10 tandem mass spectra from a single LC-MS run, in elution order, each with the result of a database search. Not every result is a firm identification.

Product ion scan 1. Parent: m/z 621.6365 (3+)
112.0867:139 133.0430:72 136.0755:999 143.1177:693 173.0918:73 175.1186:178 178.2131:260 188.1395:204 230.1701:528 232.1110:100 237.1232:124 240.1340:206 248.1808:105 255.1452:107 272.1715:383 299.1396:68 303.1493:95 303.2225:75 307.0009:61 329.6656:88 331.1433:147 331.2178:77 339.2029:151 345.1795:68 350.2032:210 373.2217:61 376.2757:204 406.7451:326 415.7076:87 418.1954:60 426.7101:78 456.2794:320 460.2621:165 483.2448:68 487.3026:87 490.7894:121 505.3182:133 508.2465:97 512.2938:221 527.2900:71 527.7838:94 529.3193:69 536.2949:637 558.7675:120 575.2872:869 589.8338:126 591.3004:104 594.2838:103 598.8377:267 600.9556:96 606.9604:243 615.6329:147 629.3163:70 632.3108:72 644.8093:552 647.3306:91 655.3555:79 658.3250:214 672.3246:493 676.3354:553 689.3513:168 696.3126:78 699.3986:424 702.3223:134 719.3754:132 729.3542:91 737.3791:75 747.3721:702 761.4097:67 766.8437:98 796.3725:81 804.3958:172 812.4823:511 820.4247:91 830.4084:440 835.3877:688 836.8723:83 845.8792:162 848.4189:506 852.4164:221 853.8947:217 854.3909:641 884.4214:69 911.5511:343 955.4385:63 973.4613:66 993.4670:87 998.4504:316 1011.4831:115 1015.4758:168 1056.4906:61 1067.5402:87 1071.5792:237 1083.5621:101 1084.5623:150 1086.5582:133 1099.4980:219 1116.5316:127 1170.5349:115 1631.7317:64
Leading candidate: no reliable match

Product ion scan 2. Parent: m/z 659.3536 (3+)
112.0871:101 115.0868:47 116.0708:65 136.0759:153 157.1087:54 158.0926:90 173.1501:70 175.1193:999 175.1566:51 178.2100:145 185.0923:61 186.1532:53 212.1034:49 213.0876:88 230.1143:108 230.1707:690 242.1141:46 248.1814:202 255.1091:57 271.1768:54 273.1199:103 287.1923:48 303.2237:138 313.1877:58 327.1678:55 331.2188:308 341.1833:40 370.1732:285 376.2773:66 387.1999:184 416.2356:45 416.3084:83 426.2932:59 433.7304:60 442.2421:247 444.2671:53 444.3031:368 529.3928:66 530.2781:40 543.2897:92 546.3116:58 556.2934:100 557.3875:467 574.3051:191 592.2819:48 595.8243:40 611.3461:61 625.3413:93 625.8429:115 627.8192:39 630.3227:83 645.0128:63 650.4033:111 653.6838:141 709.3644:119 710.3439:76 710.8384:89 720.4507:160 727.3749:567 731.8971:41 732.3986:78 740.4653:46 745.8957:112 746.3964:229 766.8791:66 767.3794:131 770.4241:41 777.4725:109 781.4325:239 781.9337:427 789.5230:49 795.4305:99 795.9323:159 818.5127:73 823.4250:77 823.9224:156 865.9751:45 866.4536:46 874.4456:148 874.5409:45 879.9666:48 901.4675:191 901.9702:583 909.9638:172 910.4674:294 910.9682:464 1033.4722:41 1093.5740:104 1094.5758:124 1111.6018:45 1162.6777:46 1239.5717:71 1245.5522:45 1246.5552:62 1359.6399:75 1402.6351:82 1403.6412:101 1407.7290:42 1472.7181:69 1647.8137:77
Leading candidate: [+229.1629]-TIIYGNSN[+0.9840]RPSGVPDR (confidence 98%)
PTMs: a TMT 6/10/11-plex tag on the N-terminus and deamidation on N8; Matched intensity: 55%; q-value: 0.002
Marked peaks: [(175.1193, "y1"), (387.1999, "y3"), (543.2897, "y5"), (630.3227, "y6"), (727.3749, "y7"), (442.2421, "y8++"), (766.8791, "y14++"), (823.4250, "y15++"), (331.2188, "b1"), (444.3031, "b2"), (557.3875, "b3"), (720.4507, "b4"), (777.4725, "b5"), (1093.5740, "b8"), (625.3413, "b9++"), (745.8957, "b12++"), (795.4305, "b13++"), (901.4675, "b15++"), (157.1087, "y1-H2O"), (158.0926, "y1-NH3"), (273.1199, "y2-NH3"), (370.1732, "y3-NH3"), (709.3644, "y7-H2O"), (866.4536, "y8-NH3"), (433.7304, "y8-NH3++"), (1239.5717, "y12-NH3"), (1402.6351, "y13-NH3"), (426.2932, "b2-H2O"), (303.2237, "a1"), (416.3084, "a2"), (529.3928, "a3"), (653.6838, "parent-NH3+++"), (185.0923, "internal PS"), (213.0876, "internal PD"), (242.1141, "internal PSG"), (341.1833, "internal PSGV"), (112.0871, "R-NH3 immonium"), (136.0759, "Y immonium"), (230.1707, "cleaved tag"), (625.8429, "b9++ M+1"), (795.9323, "b13++ M+1"), (1094.5758, "b8 M+1"), (1403.6412, "y13-NH3 M+1")]

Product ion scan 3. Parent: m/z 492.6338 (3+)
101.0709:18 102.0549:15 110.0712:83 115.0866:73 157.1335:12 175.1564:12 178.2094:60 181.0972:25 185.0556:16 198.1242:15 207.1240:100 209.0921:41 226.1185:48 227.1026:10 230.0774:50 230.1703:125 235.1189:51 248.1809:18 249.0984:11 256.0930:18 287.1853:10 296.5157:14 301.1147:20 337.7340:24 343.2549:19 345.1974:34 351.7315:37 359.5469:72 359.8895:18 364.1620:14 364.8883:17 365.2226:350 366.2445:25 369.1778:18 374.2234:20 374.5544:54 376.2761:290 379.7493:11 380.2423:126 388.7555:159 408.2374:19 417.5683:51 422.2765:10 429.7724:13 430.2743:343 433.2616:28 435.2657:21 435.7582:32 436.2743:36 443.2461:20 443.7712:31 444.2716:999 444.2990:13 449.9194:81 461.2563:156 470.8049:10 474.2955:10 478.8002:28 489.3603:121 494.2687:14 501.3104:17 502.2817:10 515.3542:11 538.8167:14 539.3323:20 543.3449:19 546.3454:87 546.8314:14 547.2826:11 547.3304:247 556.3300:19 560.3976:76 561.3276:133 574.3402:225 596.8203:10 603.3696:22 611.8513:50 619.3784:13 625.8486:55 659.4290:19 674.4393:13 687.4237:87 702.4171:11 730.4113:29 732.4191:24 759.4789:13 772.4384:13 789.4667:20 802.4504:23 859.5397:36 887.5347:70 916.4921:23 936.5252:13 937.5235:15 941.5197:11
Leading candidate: [+229.1629]-SGSLLN[+0.9840]NAIK[+229.1629] (confidence 98%)
PTMs: a TMT 6/10/11-plex tag on the N-terminus, deamidation on N6 and a TMT 6/10/11-plex tag on K10; Matched intensity: 25%; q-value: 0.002
Marked peaks: [(376.2761, "y1"), (489.3603, "y2"), (560.3976, "y3"), (674.4393, "y4"), (789.4667, "y5"), (374.2234, "b2"), (461.2563, "b3"), (574.3402, "b4"), (687.4237, "b5"), (802.4504, "b6"), (916.4921, "b7"), (772.4384, "y5-NH3"), (443.2461, "b3-H2O"), (556.3300, "b4-H2O"), (433.2616, "a3"), (546.3454, "a4"), (659.4290, "a5"), (301.1147, "internal N[+0.9840]NA"), (230.1703, "cleaved tag")]

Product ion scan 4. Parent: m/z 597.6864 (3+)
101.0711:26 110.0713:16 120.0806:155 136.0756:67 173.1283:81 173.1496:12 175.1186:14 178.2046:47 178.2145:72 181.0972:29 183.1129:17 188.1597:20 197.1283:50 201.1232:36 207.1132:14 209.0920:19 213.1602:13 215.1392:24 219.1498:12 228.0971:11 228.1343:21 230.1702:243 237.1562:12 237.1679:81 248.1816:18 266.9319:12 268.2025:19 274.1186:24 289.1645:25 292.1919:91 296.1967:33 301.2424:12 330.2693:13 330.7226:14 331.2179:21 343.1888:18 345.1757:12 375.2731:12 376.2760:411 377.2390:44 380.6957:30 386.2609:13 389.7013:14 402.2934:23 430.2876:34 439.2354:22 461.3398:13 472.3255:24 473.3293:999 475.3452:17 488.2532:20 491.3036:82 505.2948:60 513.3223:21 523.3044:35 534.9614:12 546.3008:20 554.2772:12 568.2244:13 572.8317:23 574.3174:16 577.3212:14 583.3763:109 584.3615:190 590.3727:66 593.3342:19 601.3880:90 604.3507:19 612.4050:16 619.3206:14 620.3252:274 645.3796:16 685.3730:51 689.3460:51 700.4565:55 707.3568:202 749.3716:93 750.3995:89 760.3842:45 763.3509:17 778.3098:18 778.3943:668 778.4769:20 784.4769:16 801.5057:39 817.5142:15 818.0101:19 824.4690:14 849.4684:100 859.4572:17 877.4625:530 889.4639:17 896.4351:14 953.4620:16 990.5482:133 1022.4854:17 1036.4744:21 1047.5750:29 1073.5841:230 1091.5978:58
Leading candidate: [+229.1629]-FQN[+0.9840]SAVLTVQPK[+229.1629] (confidence 98%)
PTMs: a TMT 6/10/11-plex tag on the N-terminus, deamidation on N3 and a TMT 6/10/11-plex tag on K12; Matched intensity: 76%; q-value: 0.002; Taxon: Felis catus
Marked peaks: [(376.2760, "y1"), (473.3293, "y2"), (237.1679, "y2++"), (601.3880, "y3"), (700.4565, "y4"), (801.5057, "y5"), (377.2390, "b1"), (505.2948, "b2"), (620.3252, "b3"), (707.3568, "b4"), (778.3943, "b5"), (877.4625, "b6"), (990.5482, "b7"), (1091.5978, "b8"), (583.3763, "y3-H2O"), (584.3615, "y3-NH3"), (784.4769, "y5-NH3"), (689.3460, "b4-H2O"), (760.3842, "b5-H2O"), (859.4572, "b6-H2O"), (1073.5841, "b8-H2O"), (750.3995, "a5"), (849.4684, "a6"), (173.1283, "internal TV-CO"), (183.1129, "internal TV-H2O"), (197.1283, "internal LT-H2O"), (201.1232, "internal TV"), (213.1602, "internal VL"), (215.1392, "internal LT"), (228.1343, "internal VQ"), (101.0711, "Q immonium"), (120.0806, "F immonium"), (230.1702, "cleaved tag")]

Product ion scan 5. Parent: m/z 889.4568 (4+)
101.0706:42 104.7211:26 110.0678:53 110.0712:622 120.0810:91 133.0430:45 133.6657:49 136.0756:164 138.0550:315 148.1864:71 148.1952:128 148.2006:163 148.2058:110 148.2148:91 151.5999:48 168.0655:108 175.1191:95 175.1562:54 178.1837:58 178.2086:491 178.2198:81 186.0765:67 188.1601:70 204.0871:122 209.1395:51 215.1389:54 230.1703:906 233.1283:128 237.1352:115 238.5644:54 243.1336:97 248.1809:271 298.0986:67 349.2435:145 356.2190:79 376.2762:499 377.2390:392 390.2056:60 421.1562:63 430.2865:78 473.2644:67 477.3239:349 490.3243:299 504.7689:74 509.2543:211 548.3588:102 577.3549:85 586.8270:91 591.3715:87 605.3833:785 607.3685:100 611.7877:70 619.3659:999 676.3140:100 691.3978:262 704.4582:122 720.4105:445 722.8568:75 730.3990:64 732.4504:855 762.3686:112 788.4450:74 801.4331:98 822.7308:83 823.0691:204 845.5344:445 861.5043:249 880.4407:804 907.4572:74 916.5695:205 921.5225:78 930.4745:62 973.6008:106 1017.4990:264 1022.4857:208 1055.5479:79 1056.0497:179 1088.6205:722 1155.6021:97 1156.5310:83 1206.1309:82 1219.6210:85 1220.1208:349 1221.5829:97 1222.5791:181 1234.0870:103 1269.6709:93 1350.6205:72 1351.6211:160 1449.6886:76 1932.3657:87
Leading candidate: [+229.1629]-FLEILAGDPYC[+57.0215]EK[+229.1629]DAQEVHC[+57.0215]DGATK[+229.1629] via the M+1 peak (confidence 99%)
PTMs: a TMT 6/10/11-plex tag on the N-terminus, carbamidomethylation on C11, a TMT 6/10/11-plex tag on K13, carbamidomethylation on C20 and a TMT 6/10/11-plex tag on K25; Matched intensity: 68%; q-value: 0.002; Taxon: Felis catus
Marked peaks: [(376.2762, "y1"), (477.3239, "y2"), (548.3588, "y3"), (605.3833, "y4"), (720.4105, "y5"), (880.4407, "y6"), (1017.4990, "y7"), (509.2543, "y7++"), (722.8568, "y11++"), (822.7308, "y17+++"), (377.2390, "b1"), (490.3243, "b2"), (619.3659, "b3"), (732.4504, "b4"), (845.5344, "b5"), (916.5695, "b6"), (973.6008, "b7"), (1088.6205, "b8"), (1055.5479, "b14++"), (1219.6210, "b17++"), (349.2435, "a1"), (591.3715, "a3"), (704.4582, "a4"), (209.1395, "internal VH-CO"), (215.1389, "internal LE-CO"), (237.1352, "internal VH"), (243.1336, "internal LE"), (298.0986, "internal HC[+57.0215]"), (356.2190, "internal LEI"), (421.1562, "internal PYC[+57.0215]"), (762.3686, "internal C[+57.0215]EK[+229.1629]D"), (907.4572, "internal PYC[+57.0215]EK[+229.1629]"), (1022.4857, "internal PYC[+57.0215]EK[+229.1629]D"), (101.0706, "Q immonium"), (110.0712, "H immonium"), (120.0810, "F immonium"), (133.0430, "C(cam) immonium"), (136.0756, "Y immonium"), (230.1703, "cleaved tag"), (823.0691, "y17+++ M+1"), (1056.0497, "b14++ M+1"), (1220.1208, "b17++ M+1")]

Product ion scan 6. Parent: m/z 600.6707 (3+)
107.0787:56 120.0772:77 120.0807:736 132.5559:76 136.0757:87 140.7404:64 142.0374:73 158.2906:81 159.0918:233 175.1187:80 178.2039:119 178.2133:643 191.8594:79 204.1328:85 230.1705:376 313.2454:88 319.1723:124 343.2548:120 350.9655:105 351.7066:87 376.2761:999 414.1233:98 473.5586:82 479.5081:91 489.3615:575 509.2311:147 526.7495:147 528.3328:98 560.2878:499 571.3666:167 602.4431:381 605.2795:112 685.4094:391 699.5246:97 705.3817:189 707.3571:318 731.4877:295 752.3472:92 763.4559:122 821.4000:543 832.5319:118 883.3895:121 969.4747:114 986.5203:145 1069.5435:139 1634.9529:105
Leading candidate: [+229.1629]-NTN[+0.9840]FNFTELLK[+229.1629] (confidence 60%); [+229.1629]-N[+0.9840]TNFNFTELLK[+229.1629] (confidence 35%)
Same sequence; the site is what is uncertain.
Marked peaks under the best match: [(376.2761, "y1"), (489.3615, "y2"), (602.4431, "y3"), (731.4877, "y4"), (832.5319, "y5"), (560.2878, "b3"), (707.3571, "b4"), (821.4000, "b5"), (120.0807, "F immonium"), (230.1705, "cleaved tag")]

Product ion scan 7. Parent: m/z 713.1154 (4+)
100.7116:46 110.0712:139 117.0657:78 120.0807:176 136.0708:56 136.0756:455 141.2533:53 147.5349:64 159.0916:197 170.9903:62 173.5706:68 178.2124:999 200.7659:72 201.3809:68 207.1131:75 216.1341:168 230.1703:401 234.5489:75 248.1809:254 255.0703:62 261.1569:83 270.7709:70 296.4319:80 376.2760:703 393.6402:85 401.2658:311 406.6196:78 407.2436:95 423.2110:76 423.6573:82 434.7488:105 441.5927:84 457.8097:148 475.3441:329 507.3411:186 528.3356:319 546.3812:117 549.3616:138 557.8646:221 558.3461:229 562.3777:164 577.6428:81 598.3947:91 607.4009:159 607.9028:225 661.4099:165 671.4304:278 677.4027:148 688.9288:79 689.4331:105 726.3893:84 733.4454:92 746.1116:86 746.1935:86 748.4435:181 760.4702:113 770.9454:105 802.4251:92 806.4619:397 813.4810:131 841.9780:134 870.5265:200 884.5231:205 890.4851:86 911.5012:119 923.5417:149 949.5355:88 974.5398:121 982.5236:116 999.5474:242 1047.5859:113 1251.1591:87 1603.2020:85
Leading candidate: [+229.1629]-GLQWVAN[+0.9840]IYTDGSSTNYADSVK[+229.1629] via the M+1 peak (confidence 90%)
PTMs: a TMT 6/10/11-plex tag on the N-terminus, deamidation on N7 and a TMT 6/10/11-plex tag on K22; Matched intensity: 32%; Taxon: Felis catus
Marked peaks: [(376.2760, "y1"), (475.3441, "y2"), (562.3777, "y3"), (677.4027, "y4"), (748.4435, "y5"), (911.5012, "y6"), (528.3356, "b3"), (813.4810, "b5"), (884.5231, "b6"), (999.5474, "b7"), (982.5236, "b7-NH3"), (136.0756, "Y immonium"), (159.0916, "W immonium"), (230.1703, "cleaved tag")]

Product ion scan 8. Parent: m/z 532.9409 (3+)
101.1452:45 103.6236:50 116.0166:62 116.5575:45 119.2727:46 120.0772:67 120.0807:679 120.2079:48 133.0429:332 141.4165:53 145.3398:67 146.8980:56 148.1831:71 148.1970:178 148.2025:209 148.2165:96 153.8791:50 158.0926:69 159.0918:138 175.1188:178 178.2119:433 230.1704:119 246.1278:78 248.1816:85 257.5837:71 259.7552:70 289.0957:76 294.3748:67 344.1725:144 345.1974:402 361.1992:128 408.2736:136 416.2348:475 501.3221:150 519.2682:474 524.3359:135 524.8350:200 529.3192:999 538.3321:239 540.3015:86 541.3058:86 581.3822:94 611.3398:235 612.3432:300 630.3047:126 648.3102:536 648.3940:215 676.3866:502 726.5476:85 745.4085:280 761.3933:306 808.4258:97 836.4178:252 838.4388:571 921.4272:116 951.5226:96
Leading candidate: [+229.1629]-N[+0.9840]ALFC[+57.0215]LESAWR (confidence 99%)
PTMs: a TMT 6/10/11-plex tag on the N-terminus, deamidation on N1 and carbamidomethylation on C5; Matched intensity: 59%; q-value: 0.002; Taxon: Felis catus
Marked peaks: [(175.1188, "y1"), (361.1992, "y2"), (519.2682, "y4"), (648.3102, "y5"), (761.3933, "y6"), (921.4272, "y7"), (345.1974, "b1"), (416.2348, "b2"), (529.3192, "b3"), (676.3866, "b4"), (836.4178, "b5"), (158.0926, "y1-NH3"), (344.1725, "y2-NH3"), (630.3047, "y5-H2O"), (501.3221, "a3"), (648.3940, "a4"), (808.4258, "a5"), (120.0807, "F immonium"), (133.0429, "C(cam) immonium"), (159.0918, "W immonium"), (230.1704, "cleaved tag")]

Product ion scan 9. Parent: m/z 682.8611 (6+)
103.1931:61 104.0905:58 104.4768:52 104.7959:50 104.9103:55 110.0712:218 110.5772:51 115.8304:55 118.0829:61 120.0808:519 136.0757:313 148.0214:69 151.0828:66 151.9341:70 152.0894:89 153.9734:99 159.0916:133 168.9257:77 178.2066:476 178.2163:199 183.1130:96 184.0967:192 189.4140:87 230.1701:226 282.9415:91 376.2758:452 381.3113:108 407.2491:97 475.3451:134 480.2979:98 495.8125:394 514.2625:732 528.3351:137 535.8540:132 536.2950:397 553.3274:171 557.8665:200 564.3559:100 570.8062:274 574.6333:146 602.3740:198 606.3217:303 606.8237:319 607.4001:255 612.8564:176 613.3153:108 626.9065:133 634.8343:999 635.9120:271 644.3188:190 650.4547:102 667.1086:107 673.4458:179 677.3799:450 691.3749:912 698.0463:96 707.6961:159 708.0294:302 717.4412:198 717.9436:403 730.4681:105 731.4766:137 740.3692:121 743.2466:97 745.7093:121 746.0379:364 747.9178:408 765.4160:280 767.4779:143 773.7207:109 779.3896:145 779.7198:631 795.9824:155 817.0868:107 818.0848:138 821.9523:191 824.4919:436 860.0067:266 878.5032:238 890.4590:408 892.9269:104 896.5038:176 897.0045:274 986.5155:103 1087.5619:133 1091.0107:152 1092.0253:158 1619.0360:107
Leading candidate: [+229.1629]-NNADVFHLAGLLFLTN[+0.9840]ANVDDTREDDK[+229.1629]PC[+57.0215]K[+229.1629] via the M+1 peak (confidence 35%); [+229.1629]-NNADVFHLAGLLFLTNAN[+0.9840]VDDTREDDK[+229.1629]PC[+57.0215]K[+229.1629] via the M+1 peak (confidence 30%); [+229.1629]-NNADVFHLAGLLFLTNANVDDTREDDK[+229.1629]PC[+57.0215]K[+229.1629] via the M+2 peak (confidence 25%)
Deamidation and a 13C precursor both add about 1 Da.
Taxon: Felis catus
Marked peaks under the best match: [(376.2758, "y1"), (495.8125, "y4++"), (553.3274, "y5++"), (536.2950, "y9+++"), (574.6333, "y10+++"), (707.6961, "y14+++"), (746.0379, "y15+++"), (779.7198, "y16+++"), (644.3188, "b4"), (890.4590, "b6"), (514.2625, "b7++"), (570.8062, "b8++"), (606.3217, "b9++"), (634.8343, "b10++"), (691.3749, "b11++"), (747.9178, "b12++"), (110.0712, "H immonium"), (120.0808, "F immonium"), (230.1701, "cleaved tag"), (606.8237, "b9++ M+1"), (708.0294, "y14+++ M+1")]

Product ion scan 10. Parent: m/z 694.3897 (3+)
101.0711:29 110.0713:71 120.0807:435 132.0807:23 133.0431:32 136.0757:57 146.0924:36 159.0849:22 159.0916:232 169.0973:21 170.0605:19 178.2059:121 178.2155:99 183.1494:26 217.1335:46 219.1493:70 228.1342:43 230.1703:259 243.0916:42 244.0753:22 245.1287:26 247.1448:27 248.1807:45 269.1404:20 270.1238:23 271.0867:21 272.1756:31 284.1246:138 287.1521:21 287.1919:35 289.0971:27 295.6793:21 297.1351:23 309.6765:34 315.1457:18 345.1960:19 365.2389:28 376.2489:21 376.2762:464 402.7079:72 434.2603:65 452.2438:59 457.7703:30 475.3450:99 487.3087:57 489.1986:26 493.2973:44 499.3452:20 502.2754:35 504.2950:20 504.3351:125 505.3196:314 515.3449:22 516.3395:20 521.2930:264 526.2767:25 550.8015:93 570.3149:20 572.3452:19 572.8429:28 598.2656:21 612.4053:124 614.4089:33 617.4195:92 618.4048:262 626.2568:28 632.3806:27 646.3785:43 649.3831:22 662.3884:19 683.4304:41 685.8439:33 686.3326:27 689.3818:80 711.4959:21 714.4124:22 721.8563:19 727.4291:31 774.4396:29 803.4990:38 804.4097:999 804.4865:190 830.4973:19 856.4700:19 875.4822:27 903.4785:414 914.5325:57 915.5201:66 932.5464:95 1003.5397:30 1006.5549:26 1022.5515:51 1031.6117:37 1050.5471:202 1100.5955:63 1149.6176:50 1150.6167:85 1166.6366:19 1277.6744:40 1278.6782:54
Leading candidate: [+229.1629]-GFSPADVFVQWLQ[+0.9840]K[+229.1629] (confidence 95%)
PTMs: a TMT 6/10/11-plex tag on the N-terminus, deamidation on Q13 and a TMT 6/10/11-plex tag on K14; Matched intensity: 66%; Taxon: Felis catus
Marked peaks: [(376.2762, "y1"), (505.3196, "y2"), (618.4048, "y3"), (804.4865, "y4"), (932.5464, "y5"), (1031.6117, "y6"), (287.1919, "b1"), (434.2603, "b2"), (521.2930, "b3"), (689.3818, "b5"), (804.4097, "b6"), (903.4785, "b7"), (1050.5471, "b8"), (1149.6176, "b9"), (1277.6744, "b10"), (487.3087, "y2-H2O"), (915.5201, "y5-NH3"), (493.2973, "a3"), (875.4822, "a7"), (1022.5515, "a8"), (169.0973, "internal PA"), (219.1493, "internal VF-CO"), (228.1342, "internal VQ"), (247.1448, "internal VF"), (284.1246, "internal PAD"), (287.1521, "internal QW-CO"), (315.1457, "internal QW"), (101.0711, "Q immonium"), (120.0807, "F immonium"), (159.0916, "W immonium"), (230.1703, "cleaved tag"), (1278.6782, "b10 M+1")]

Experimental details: The sample was taken from Felis catus. Automated serum protein digestion on a liquid handler; nano RP-LC (C18, 50 cm, 180 min) on Orbitrap Fusion Lumos, positive DDA with HCD; cohort 2 used Vanquish Neo and FAIMS Pro (CV -45/-60/-75 V). Proteolysis was carried out with trypsin. The measurements were made on Orbitrap Fusion Lumos.